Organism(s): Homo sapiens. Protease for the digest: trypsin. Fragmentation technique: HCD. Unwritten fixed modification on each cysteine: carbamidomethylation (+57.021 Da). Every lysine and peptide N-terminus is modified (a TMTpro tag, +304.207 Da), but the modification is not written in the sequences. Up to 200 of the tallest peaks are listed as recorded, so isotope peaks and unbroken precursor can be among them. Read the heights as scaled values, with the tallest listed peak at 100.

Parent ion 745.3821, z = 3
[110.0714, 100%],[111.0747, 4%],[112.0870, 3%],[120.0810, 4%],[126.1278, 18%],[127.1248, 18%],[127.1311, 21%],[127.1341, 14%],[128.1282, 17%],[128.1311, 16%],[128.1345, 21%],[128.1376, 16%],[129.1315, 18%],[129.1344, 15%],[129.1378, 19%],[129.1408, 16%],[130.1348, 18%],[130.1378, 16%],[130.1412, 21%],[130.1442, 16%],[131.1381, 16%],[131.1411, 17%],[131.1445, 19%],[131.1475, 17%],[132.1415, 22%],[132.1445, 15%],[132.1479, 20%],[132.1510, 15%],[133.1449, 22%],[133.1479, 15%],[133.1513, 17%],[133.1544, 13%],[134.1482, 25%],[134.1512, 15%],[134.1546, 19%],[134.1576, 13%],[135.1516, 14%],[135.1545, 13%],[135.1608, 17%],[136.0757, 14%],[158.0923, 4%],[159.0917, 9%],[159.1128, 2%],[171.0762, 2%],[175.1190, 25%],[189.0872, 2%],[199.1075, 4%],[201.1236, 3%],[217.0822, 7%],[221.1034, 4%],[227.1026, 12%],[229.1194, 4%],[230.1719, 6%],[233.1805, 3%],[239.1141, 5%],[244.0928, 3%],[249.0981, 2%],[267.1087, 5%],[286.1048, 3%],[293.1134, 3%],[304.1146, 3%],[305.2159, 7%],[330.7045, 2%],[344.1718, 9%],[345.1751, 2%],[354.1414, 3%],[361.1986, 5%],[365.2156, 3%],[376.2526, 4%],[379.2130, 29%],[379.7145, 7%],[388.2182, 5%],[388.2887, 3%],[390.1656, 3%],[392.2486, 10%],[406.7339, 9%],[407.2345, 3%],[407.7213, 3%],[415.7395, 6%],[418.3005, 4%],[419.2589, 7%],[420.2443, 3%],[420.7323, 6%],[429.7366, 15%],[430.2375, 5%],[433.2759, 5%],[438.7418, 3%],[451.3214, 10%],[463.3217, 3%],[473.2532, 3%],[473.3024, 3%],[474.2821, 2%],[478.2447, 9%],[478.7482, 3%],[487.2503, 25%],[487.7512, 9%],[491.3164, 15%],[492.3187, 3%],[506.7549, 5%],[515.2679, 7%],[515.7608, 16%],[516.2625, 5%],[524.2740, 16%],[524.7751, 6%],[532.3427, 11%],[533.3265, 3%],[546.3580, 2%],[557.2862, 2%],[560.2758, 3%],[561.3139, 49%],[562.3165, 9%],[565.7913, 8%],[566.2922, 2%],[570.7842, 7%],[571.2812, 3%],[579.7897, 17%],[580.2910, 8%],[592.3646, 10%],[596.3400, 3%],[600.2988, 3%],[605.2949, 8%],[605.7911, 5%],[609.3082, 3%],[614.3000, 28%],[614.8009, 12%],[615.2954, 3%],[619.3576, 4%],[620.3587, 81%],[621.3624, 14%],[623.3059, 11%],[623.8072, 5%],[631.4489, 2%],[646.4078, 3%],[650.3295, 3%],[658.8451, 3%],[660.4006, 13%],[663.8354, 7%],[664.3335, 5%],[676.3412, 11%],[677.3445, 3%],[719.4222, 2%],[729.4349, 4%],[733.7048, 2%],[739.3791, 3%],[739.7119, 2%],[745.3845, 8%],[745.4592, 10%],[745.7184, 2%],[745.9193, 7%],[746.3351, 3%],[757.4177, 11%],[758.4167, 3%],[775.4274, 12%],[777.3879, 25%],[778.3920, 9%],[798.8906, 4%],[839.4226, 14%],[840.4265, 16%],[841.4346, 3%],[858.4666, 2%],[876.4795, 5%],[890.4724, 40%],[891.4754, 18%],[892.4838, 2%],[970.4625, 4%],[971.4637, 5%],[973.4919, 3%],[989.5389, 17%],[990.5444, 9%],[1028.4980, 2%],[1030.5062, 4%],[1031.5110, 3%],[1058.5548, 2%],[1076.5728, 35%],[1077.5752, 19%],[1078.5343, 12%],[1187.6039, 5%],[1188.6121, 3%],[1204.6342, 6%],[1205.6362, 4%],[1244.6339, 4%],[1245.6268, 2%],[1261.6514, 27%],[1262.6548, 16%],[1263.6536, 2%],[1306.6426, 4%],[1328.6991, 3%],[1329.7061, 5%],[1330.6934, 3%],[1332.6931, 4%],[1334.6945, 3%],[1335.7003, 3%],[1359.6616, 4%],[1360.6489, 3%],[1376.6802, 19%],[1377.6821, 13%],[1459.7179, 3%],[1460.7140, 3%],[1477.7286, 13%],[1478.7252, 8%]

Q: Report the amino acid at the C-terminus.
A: R (arginine).

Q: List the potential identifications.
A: SVEHTDGQSVLTDSLWR (prob. 99%)

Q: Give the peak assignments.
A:
| m/z | ion |
|---|---|
| 110.0714 | imm H |
| 111.0747 | imm H M+1 |
| 112.0870 | imm R-NH3 |
| 126.1278 | reporter ion |
| 127.1248 | reporter ion |
| 127.1311 | reporter ion |
| 127.1341 | reporter ion |
| 128.1282 | reporter ion |
| 128.1311 | reporter ion |
| 128.1345 | reporter ion |
| 128.1376 | reporter ion |
| 129.1315 | reporter ion |
| 129.1344 | reporter ion |
| 129.1378 | reporter ion |
| 129.1408 | reporter ion |
| 130.1348 | reporter ion |
| 130.1378 | reporter ion |
| 130.1412 | reporter ion |
| 130.1442 | reporter ion |
| 131.1381 | reporter ion |
| 131.1411 | reporter ion |
| 131.1445 | reporter ion |
| 131.1475 | reporter ion |
| 132.1415 | reporter ion |
| 132.1445 | reporter ion |
| 132.1479 | reporter ion |
| 132.1510 | reporter ion |
| 133.1449 | reporter ion |
| 133.1479 | reporter ion |
| 133.1513 | reporter ion |
| 133.1544 | reporter ion |
| 134.1482 | reporter ion |
| 134.1512 | reporter ion |
| 134.1546 | reporter ion |
| 134.1576 | reporter ion |
| 135.1516 | reporter ion |
| 135.1545 | reporter ion |
| 135.1608 | reporter ion |
| 158.0923 | y1-NH3+ |
| 159.0917 | imm W |
| 175.1190 | y1+ |
| 189.0872 | internal TD-CO |
| 201.1236 | internal SL |
| 217.0822 | internal TD |
| 221.1034 | internal HT-H2O |
| 229.1194 | internal VE |
| 239.1141 | internal HT |
| 249.0981 | internal EH-H2O |
| 267.1087 | internal EH |
| 286.1048 | internal TDS-H2O |
| 304.1146 | internal TDS |
| 305.2159 | whole tag |
| 344.1718 | y2-NH3+ |
| 345.1751 | y2-NH3+ M+1 |
| 354.1414 | internal HTD |
| 361.1986 | y2+ |
| 379.2130 | b4++ |
| 379.7145 | b4++ M+1 |
| 392.2486 | b1+ |
| 420.7323 | b5-H2O++ |
| 429.7366 | b5++ |
| 430.2375 | b5++ M+1 |
| 463.3217 | a2+ |
| 473.3024 | b2-H2O+ |
| 474.2821 | y3+ |
| 478.2447 | b6-H2O++ |
| 478.7482 | b6-H2O++ M+1 |
| 487.2503 | b6++ |
| 487.7512 | b6++ M+1 |
| 491.3164 | b2+ |
| 492.3187 | b2+ M+1 |
| 506.7549 | b7-H2O++ |
| 515.7608 | b7++ |
| 516.2625 | b7++ M+1 |
| 561.3139 | y4+ |
| 562.3165 | y4+ M+1 |
| 570.7842 | b8-H2O++ |
| 571.2812 | b8-H2O++ M+1 |
| 579.7897 | b8++ |
| 580.2910 | b8++ M+1 |
| 592.3646 | a3+ |
| 614.3000 | b9-H2O++ |
| 614.8009 | b9-H2O++ M+1 |
| 620.3587 | b3+ |
| 621.3624 | b3+ M+1 |
| 623.3059 | b9++ |
| 623.8072 | b9++ M+1 |
| 663.8354 | b10-H2O++ |
| 664.3335 | b10-H2O++ M+1 |
| 676.3412 | y5+ |
| 677.3445 | y5+ M+1 |
| 745.3845 | precursor+++ |
| 745.7184 | precursor+++ M+1 |
| 757.4177 | b4+ |
| 758.4167 | b4+ M+1 |
| 777.3879 | y6+ |
| 778.3920 | y6+ M+1 |
| 798.8906 | y14-H2O++ |
| 858.4666 | b5+ |
| 890.4724 | y7+ |
| 891.4754 | y7+ M+1 |
| 892.4838 | y7+ M+2 |
| 973.4919 | b6+ |
| 989.5389 | y8+ |
| 990.5444 | y8+ M+1 |
| 1030.5062 | b7+ |
| 1031.5110 | b7+ M+1 |
| 1058.5548 | y9-H2O+ |
| 1076.5728 | y9+ |
| 1077.5752 | y9+ M+1 |
| 1187.6039 | y10-NH3+ |
| 1188.6121 | y10-NH3+ M+1 |
| 1204.6342 | y10+ |
| 1205.6362 | y10+ M+1 |
| 1244.6339 | y11-NH3+ |
| 1245.6268 | y11-NH3+ M+1 |
| 1261.6514 | y11+ |
| 1262.6548 | y11+ M+1 |
| 1263.6536 | y11+ M+2 |
| 1359.6616 | y12-NH3+ |
| 1376.6802 | y12+ |
| 1377.6821 | y12+ M+1 |
| 1459.7179 | y13-H2O+ |
| 1460.7140 | y13-NH3+ |
| 1477.7286 | y13+ |
| 1478.7252 | y13+ M+1 |

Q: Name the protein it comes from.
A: Sorting nexin-4 (SNX4, O95219), residues 89 to 105.